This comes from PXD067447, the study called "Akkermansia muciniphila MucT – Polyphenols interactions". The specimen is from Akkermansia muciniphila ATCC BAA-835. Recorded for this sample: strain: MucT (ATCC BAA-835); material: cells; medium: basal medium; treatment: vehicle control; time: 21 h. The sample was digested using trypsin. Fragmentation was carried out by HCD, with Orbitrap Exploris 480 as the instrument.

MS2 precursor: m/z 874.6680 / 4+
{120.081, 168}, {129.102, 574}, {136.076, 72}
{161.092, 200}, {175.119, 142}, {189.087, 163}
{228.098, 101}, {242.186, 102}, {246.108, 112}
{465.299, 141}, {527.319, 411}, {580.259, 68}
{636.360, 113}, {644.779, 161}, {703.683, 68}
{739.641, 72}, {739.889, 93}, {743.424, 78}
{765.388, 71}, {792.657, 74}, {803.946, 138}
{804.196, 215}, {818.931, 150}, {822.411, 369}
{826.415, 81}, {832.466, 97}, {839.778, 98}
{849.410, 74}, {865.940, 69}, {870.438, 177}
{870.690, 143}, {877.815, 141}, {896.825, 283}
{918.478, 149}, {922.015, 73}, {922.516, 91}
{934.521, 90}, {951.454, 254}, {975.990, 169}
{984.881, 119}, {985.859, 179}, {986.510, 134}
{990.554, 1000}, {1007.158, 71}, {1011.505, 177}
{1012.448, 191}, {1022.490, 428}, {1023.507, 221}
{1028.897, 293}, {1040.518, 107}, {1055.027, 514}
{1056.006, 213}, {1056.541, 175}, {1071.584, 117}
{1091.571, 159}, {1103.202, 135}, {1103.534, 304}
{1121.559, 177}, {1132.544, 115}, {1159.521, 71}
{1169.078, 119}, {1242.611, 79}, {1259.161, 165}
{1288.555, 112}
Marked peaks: y1 (175.119); y6 (765.388); y7 (822.411); y8 (951.454); y9 (1022.490); y10 (1121.559); y16^2 (918.478); y17^2 (975.990); y18^2 (1011.505); y19^2 (1055.027); y19^3 (703.683); y21^2 (1169.078); y22^2 (1242.611); y27^3 (1040.518); y29^3 (1103.202); y30^4 (849.410); b2 (189.087); b3 (246.108); b9 (1012.448); b10^2 (580.259); b11 (1288.555); b11^2 (644.779); b3-H2O (228.098); a2 (161.092); immonium F (120.081); immonium Y (136.076); y29^3 M+1 (1103.534)
Top candidate: TSGMTDKYQFEVSADGKNWTKVAEGEFSNLR
ID confidence: 0.99
Molecular formula: C152H231N41O52S; Theoretical neutral mass: 3494.6412 Da; Mass error: +0.5 ppm; Cleavages seen: 17 of 30; Protein: alpha-L-fucosidase (Amuc_0392, B2UNB9); Organism: Akkermansia muciniphila; Precursor neutral mass: 3494.643 Da